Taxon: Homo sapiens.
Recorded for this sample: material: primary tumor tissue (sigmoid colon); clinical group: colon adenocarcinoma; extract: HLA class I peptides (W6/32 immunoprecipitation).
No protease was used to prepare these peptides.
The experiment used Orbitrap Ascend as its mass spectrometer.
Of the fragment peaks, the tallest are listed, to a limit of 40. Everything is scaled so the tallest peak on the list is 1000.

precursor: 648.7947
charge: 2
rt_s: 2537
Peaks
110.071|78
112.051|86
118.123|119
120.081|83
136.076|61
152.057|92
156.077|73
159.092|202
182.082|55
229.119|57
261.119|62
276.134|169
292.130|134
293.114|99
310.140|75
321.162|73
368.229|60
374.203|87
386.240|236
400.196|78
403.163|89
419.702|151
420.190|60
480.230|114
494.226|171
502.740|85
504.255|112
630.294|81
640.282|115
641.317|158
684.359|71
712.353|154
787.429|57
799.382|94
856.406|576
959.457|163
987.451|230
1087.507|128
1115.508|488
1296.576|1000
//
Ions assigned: 182.082 is y1, 310.140 is y2, 504.255 is b4, 641.317 is b5, 321.162 is b5²⁺, 712.353 is b6, 799.382 is b7, 400.196 is b7²⁺, 856.406 is b8, 987.451 is b9, 494.226 is b9²⁺, 1115.508 is b10, 292.130 is y2-H2O, 293.114 is y2-NH3, 419.702 is b8-H2O²⁺, 420.190 is b8-NH3²⁺, 684.359 is a6, 959.457 is a9, 1087.507 is a10, 640.282 is parent-NH3²⁺, 1296.576 is parent, 110.071 is imm(H), 120.081 is imm(F), 136.076 is imm(Y)
Best candidate: REFAHASGMQY (99%)
Molecular formula: C56H81N17O17S | Calculated mass: 1295.5717 Da | Mass error: +2.4 ppm | Intensity explained: 73% | Cleavages seen: 7 of 10 | Protein's organism: Homo sapiens | Observed mass: 1295.575 Da | Order not shown by the fragments: R1-A4